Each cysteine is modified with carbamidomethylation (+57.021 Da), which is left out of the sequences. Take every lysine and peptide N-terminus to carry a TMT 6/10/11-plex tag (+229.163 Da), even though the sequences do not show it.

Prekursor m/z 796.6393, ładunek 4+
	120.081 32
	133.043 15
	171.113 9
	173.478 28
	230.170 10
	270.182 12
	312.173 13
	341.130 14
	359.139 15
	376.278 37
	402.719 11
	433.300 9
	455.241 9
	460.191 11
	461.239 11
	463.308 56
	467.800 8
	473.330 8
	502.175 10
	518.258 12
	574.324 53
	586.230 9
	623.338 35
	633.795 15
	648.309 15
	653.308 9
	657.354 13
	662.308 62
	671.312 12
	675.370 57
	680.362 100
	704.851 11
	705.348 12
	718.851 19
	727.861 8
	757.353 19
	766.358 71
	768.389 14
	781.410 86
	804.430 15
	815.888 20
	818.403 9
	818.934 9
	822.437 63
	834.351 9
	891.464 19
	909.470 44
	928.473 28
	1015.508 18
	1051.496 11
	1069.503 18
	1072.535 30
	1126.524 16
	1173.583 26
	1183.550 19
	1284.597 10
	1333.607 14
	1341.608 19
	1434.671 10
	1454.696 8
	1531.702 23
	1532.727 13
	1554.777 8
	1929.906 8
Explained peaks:
* 120.081 = imm. F
* 133.043 = imm. C(cam)
* 171.113 = int. GL
* 230.170 = cleaved tag
* 270.182 = int. GLV
* 312.173 = y3++
* 341.130 = int. PTC-H2O
* 359.139 = int. PTC
* 376.278 = y1+
* 461.239 = b2+
* 463.308 = y2+
* 574.324 = b3+
* 623.338 = y3+
* 653.308 = y23++++
* 657.354 = b4-H2O+
* 675.370 = b4+
* 680.362 = y4+
* 757.353 = y12-H2O++
* 766.358 = y12++
* 781.410 = y5+
* 804.430 = b5-H2O+
* 815.888 = y13++
* 822.437 = b5+
* 891.464 = b6-H2O+
* 909.470 = b6+
* 928.473 = y6+
* 1015.508 = y7+
* 1051.496 = b7-H2O+
* 1069.503 = b7+
* 1072.535 = y8+
* 1126.524 = b8+
* 1173.583 = y9+
* 1183.550 = b9+
* 1284.597 = b10+
* 1333.607 = y10+
* 1341.608 = b11+
* 1434.671 = y11+
* 1454.696 = b12+
* 1531.702 = y12+
Matches: {"CAITFSCGGTGLVVPTCTGSFTGCSK": "99%"}
Modifications: only the fixed ones
Precursor error: +0.2 ppm
Explained intensity: 76%
Source protein: Uncharacterized protein (CHLRE_09g392867v5, A0A2K3DCH9)
Protein positions: 2118-2143
Taxon: Chlamydomonas reinhardtii
Observed mass: 3182.528 Da
Peptide ends: one end was not made by the enzyme
Order taken from the database: C1-A2

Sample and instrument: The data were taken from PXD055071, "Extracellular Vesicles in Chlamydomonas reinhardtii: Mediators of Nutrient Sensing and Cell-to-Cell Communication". Species sampled: Chlamydomonas reinhardtii. Conditions of this sample: material: extracellular vesicles from culture medium. The sample was digested using trypsin. MS instrument: Orbitrap Fusion | fragmentation: HCD.